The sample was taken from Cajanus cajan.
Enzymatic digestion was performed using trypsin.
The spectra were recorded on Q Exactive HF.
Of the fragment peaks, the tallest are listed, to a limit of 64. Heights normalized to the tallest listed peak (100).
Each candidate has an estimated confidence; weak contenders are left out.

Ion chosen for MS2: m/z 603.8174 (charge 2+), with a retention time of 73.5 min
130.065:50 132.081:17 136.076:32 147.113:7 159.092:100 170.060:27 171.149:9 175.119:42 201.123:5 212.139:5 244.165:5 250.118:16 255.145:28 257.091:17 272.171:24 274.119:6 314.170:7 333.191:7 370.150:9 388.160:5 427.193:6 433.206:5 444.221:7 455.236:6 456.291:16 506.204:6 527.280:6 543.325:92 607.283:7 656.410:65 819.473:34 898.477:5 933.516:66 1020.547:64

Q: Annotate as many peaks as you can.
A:
159.092 immonium W
543.325 y5
933.516 y8
656.410 y6
1020.547 y9
175.119 y1
819.473 y7
136.076 immonium Y
255.145 y2-NH3
272.171 y2
456.291 y4
370.150 b3-H2O
274.119 b2
201.123 int. IS
388.160 b3

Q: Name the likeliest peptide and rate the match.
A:
#1 WSNYISALPR	near certain, 99%